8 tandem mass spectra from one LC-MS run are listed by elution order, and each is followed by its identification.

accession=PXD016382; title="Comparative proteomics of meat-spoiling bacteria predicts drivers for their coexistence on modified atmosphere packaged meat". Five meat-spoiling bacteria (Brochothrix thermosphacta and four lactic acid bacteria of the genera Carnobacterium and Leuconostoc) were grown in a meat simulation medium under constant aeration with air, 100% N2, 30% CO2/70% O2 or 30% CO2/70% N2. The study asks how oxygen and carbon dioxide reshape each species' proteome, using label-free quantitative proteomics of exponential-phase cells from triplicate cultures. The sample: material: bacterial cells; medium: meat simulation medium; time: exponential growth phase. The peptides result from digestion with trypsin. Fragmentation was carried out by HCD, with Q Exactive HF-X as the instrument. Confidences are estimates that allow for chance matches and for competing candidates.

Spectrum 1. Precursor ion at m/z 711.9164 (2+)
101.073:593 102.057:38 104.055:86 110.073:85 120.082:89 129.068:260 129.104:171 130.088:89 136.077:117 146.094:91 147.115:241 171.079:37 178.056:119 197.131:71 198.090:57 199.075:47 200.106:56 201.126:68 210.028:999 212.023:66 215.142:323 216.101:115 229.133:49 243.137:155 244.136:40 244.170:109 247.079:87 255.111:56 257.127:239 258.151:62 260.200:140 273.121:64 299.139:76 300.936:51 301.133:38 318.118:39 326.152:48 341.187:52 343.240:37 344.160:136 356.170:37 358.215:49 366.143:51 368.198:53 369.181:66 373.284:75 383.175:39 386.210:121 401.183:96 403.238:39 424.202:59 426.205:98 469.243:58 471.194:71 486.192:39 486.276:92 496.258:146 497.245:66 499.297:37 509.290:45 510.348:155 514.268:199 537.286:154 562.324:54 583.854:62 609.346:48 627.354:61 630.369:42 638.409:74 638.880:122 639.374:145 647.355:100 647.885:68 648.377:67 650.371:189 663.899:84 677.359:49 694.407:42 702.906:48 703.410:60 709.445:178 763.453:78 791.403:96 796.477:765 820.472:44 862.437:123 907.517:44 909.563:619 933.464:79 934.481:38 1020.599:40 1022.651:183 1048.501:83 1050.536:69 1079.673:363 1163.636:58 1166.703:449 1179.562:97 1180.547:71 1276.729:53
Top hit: GAQSGLISAQHILK, confident, 99%
Modified residues: none | Error: +13.5 ppm | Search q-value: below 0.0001
Labelled peaks: 101.07 a2, 110.07 immonium H, 129.07 b2, 129.10 y1-H2O, 130.09 y1-NH3, 147.12 y1, 198.09 int QS-H2O, 200.11 int AQ, 201.13 int IS, 216.10 int QS, 229.13 a3, 255.11 int QSG-H2O, 257.13 b3, 260.20 y2, 273.12 int QSG, 326.15 b4-H2O, 344.16 b4, 373.28 y3, 383.18 b5-H2O, 386.21 int QSGL, 401.18 b5, 424.20 int SAQH, 486.28 a6, 496.26 b6-H2O, 497.25 b6-NH3, 510.35 y4, 514.27 b6, 583.85 y11^2, 609.35 b7-H2O, 627.35 b7, 638.41 y5, 638.88 y12-H2O^2, 639.37 y12-NH3^2, 647.89 y12^2, 702.91 precursor-H2O^2, 703.41 precursor-H2O^2 iso1, 709.45 y6, 796.48 y7, 909.56 y8, 1022.65 y9, 1050.54 b11, 1079.67 y10, 1163.64 b12, 1166.70 y11

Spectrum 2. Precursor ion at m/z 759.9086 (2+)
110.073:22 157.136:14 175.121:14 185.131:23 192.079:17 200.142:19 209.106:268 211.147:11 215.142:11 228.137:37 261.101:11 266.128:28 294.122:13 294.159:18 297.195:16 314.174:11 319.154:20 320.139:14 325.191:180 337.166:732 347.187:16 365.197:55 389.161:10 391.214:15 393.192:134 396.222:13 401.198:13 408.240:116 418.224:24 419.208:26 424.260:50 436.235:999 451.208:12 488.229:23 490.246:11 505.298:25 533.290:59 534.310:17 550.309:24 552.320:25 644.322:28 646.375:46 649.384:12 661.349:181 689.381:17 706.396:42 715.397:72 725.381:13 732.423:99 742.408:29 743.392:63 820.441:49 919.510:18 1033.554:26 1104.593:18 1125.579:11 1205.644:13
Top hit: IAETANVNPSTVFR, fairly confident, 90%
Modified residues: none | Error: +12.4 ppm | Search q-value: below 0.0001 | Protein match: Regulatory protein, TetR (C122C_1596, A0A9Q3SW05) | Organism: Leuconostoc gasicomitatum
Labelled peaks: 157.14 a2, 175.12 y1, 185.13 b2, 314.17 b3, 706.40 y6, 820.44 y7, 919.51 y8, 1033.55 y9, 1104.59 y10, 1205.64 y11

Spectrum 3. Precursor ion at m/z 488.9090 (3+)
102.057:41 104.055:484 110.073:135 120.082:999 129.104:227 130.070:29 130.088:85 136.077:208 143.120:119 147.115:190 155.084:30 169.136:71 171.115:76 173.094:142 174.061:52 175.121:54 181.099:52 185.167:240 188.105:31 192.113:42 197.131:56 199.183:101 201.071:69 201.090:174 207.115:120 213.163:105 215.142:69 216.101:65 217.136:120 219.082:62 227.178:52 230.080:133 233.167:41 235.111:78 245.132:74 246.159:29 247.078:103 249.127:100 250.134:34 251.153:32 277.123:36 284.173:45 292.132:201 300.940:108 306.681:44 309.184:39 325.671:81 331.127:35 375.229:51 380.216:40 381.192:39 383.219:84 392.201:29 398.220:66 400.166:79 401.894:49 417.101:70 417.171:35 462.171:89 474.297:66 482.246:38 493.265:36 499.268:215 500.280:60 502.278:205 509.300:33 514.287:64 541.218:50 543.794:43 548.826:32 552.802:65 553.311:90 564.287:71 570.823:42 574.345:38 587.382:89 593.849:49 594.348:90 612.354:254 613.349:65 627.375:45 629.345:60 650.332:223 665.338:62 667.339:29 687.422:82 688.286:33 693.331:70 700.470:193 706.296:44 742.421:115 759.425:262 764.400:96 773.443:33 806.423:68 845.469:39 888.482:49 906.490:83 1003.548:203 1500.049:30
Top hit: MDNTPFFLTNHK, confident, 99%
Modified residues: none | Error: +12.6 ppm | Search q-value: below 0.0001
Labelled peaks: 104.06 immonium M, 110.07 immonium H, 120.08 immonium F, 129.10 y1-H2O, 130.09 y1-NH3, 147.12 y1, 188.11 int NT-CO, 197.13 int LT-H2O, 215.14 int LT, 216.10 int NT, 217.14 int PF-CO, 219.08 a2, 230.08 int DN, 245.13 int PF, 247.08 b2, 284.17 y2, 306.68 y5^2, 331.13 int DNT, 380.22 y6^2, 381.19 y3-NH3, 392.20 int PFF, 398.22 y3, 462.17 b4, 482.25 y4-NH3, 499.27 y4, 502.28 y8^2, 541.22 b5-H2O, 543.79 y9-H2O^2, 552.80 y9^2, 594.35 y5-H2O, 612.35 y5, 667.34 y11^2, 688.29 b6-H2O, 706.30 b6, 759.43 y6, 888.48 y7-H2O, 906.49 y7, 1003.55 y8

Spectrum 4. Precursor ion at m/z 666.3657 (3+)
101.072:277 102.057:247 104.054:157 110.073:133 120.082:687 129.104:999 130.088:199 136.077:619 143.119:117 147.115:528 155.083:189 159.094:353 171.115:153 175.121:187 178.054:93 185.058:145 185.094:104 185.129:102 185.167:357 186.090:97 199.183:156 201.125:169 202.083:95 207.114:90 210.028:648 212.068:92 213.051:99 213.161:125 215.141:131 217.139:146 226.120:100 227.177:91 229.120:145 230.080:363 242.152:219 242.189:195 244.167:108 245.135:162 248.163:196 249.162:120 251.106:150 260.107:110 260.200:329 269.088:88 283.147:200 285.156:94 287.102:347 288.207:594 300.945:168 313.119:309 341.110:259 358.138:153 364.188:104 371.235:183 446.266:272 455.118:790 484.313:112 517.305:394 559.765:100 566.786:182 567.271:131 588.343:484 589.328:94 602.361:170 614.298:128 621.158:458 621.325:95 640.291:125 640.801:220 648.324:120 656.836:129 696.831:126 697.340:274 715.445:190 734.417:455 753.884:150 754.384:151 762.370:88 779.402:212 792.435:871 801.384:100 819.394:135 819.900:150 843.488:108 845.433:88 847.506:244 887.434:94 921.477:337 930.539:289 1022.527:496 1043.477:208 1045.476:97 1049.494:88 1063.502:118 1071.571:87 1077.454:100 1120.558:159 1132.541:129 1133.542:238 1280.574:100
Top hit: LKEISYIQTEGFAAGELK, confident, 99%
Modified residues: none | Error: +11.8 ppm | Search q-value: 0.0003
Labelled peaks: 101.07 immonium Q, 102.06 immonium E, 120.08 immonium F, 129.10 y1-H2O, 130.09 y1-NH3, 136.08 immonium Y, 147.12 y1, 242.19 b2, 260.20 y2, 364.19 int ISY, 371.24 b3, 446.27 y4, 484.31 b4, 517.31 y5, 566.79 y11-H2O^2, 588.34 y6, 734.42 b6, 792.44 y8, 847.51 b7, 921.48 y9, 1022.53 y10

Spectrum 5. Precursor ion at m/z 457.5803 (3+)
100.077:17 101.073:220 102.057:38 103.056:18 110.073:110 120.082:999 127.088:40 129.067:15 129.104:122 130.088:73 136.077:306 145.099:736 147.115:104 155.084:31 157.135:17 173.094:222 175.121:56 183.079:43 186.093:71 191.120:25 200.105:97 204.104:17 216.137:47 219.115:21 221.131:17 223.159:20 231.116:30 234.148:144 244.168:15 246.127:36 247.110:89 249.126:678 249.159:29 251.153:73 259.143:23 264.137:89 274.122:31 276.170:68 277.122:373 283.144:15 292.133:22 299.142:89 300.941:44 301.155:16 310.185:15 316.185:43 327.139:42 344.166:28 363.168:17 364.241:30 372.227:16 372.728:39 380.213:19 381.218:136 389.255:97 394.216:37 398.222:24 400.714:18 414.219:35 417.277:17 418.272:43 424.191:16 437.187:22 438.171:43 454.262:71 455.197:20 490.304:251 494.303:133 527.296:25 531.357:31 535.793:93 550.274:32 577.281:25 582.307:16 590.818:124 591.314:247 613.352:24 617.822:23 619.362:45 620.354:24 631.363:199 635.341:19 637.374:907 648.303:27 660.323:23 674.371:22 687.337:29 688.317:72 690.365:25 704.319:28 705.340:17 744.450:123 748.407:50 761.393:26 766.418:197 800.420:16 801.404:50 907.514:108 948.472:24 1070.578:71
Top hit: TAQYYLHLFSK, confident, 99%
Modified residues: none | Error: +11.7 ppm | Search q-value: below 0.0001
Labelled peaks: 101.07 immonium Q, 110.07 immonium H, 120.08 immonium F, 129.10 y1-H2O, 130.09 y1-NH3, 136.08 immonium Y, 145.10 a2, 147.12 y1, 155.08 b2-H2O, 173.09 b2, 200.11 int AQ, 216.14 y2-H2O, 223.16 int LH-CO, 234.15 y2, 251.15 int LH, 264.14 int QY-CO, 283.14 b3-H2O, 292.13 int QY, 299.14 int YY-CO, 301.16 b3, 316.19 y5^2, 327.14 int YY, 363.17 int AQY, 364.24 int LHL, 372.73 y6^2, 381.22 y3, 398.22 int HLF, 414.22 int YLH, 454.26 y7^2, 455.20 int QYY, 494.30 y4, 535.79 y8^2, 577.28 int YYLH, 590.82 y9-H2O^2, 591.31 y9-NH3^2, 613.35 y5-H2O, 631.36 y5, 635.34 y10^2, 744.45 y6, 907.51 y7, 1070.58 y8
Likely interfering peptide: FEFTLTR (2+, m/z 457.25): 175.12 y1, 276.17 y2, 277.12 b2, 389.26 y3, 424.19 b3, 490.30 y4, 637.37 y5, 766.42 y6

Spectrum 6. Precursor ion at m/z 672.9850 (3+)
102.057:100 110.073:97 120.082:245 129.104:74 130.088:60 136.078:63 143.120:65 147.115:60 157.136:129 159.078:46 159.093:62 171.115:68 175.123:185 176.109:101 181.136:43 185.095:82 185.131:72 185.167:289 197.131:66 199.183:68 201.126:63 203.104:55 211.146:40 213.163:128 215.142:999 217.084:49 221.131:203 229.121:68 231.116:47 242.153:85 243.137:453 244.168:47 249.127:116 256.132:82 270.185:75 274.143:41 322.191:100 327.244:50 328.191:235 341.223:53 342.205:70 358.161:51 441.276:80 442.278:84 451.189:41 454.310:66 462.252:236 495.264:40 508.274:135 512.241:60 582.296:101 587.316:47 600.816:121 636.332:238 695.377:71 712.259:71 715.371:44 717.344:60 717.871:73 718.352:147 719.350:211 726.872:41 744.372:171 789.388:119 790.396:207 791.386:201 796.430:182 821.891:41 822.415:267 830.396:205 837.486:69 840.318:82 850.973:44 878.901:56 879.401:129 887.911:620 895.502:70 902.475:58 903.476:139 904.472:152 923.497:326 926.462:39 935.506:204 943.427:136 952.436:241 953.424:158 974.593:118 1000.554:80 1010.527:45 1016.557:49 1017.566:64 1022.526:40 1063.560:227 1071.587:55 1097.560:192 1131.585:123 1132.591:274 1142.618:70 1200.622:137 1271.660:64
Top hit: LEDGDSEAHQLWQWFR, confident, 99%
Modified residues: none | Error: +10.2 ppm | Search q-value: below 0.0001
Labelled peaks: 102.06 immonium E, 110.07 immonium H, 120.08 immonium F, 159.09 immonium W, 175.12 y1, 215.14 a2, 243.14 b2, 322.19 y2, 508.27 y3, 600.82 y8^2, 636.33 y4, 744.37 y11^2, 821.89 y13-NH3^2, 822.42 y5, 830.40 y13^2, 878.90 y14-H2O^2, 879.40 y14-NH3^2, 887.91 y14^2, 935.51 y6, 943.43 y15-H2O^2, 952.44 y15^2, 1063.56 y7, 1200.62 y8, 1271.66 y9

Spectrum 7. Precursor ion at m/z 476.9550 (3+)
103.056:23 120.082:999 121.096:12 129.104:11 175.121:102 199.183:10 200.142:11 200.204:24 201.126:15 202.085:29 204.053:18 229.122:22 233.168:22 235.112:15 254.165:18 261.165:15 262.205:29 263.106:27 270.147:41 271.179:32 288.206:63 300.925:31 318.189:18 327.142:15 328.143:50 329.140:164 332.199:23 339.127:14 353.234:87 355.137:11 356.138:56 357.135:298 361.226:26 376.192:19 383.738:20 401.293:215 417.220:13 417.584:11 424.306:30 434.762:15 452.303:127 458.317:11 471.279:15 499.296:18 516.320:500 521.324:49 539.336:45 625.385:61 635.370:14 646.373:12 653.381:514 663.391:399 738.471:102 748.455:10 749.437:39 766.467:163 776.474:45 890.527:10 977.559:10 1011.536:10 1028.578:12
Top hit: RPVVSNLFDLLR, confident, 99%
Modified residues: none | Error: +12.8 ppm | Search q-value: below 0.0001
Labelled peaks: 120.08 immonium F, 175.12 y1, 201.13 int DL-CO, 202.09 int SN, 229.12 int DL, 235.11 int FD-CO, 254.17 b2, 261.17 b5-H2O^2, 263.11 int FD, 271.18 y2-NH3, 288.21 y2, 318.19 b6-H2O^2, 332.20 y5^2, 353.23 b3, 376.19 int LFD, 383.74 b7^2, 401.29 y3, 424.31 a4, 452.30 b4, 471.28 precursor-NH3^3, 499.30 y4-NH3, 516.32 y4, 521.32 b5-H2O, 539.34 b5, 625.39 a6, 635.37 b6-H2O, 653.38 b6, 663.39 y5, 738.47 a7, 748.46 b7-H2O, 749.44 b7-NH3, 766.47 b7, 776.47 y6, 890.53 y7, 977.56 y8, 1011.54 b9-NH3

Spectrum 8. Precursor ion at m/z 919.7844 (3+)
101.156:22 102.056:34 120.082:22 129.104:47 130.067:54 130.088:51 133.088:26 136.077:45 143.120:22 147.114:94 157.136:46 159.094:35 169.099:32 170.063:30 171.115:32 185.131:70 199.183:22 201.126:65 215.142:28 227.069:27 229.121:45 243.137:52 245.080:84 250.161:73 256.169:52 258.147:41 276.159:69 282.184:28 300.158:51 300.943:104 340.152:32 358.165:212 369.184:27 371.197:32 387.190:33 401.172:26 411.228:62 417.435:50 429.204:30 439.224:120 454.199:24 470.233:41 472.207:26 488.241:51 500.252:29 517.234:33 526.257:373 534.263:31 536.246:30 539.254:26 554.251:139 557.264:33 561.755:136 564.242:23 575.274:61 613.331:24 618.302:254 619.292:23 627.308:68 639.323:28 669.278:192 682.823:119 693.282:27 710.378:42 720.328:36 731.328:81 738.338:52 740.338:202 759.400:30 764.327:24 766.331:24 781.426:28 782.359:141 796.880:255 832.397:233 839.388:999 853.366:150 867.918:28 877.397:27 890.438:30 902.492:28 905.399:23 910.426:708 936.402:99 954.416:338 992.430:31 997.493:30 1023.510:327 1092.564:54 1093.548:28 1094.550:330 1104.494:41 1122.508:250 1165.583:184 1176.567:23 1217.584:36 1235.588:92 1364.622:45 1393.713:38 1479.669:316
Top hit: SPTTTSYDTPALEDLAAIAGLDDYEK, fairly confident, 95%; else PSTTTSYDTPALEDLAAIAGLDDYEK, doubtful, 5%
The order of two neighbouring residues is in doubt.
Modified residues: none | Error: +14.4 ppm | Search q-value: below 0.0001
Labelled peaks (first sequence): 102.06 immonium E, 129.10 y1-H2O, 130.09 y1-NH3, 136.08 immonium Y, 143.12 int GL-CO, 147.11 y1, 157.14 int AL-CO, 169.10 int PA, 171.12 int GL, 185.13 int AL, 201.13 int DL-CO, 215.14 int LE-CO, 227.07 int ED-H2O, 229.12 int DL, 243.14 int LE, 245.08 int ED, 256.17 int LAA, 258.15 a3, 276.16 y2, 282.18 int PAL, 300.16 int PTT, 340.15 int LED-H2O, 358.17 int LED, 369.18 b4-H2O, 371.20 int DLAA, 387.19 b4, 401.17 int GLDD, 411.23 int PALE, 429.20 int ALED, 439.22 y3, 470.23 b5-H2O, 488.24 b5, 526.26 int PALED, 536.25 y4-H2O, 554.25 y4, 557.26 b6-H2O, 575.27 b6, 669.28 y5, 720.33 b7-H2O, 738.34 b7, 782.36 y6, 839.39 y7, 853.37 b8, 910.43 y8, 936.40 b9-H2O, 954.42 b9, 1023.51 y9, 1094.55 y10, 1104.49 b11-H2O, 1122.51 b11, 1165.58 y11, 1217.58 b12-H2O, 1235.59 b12, 1479.67 b14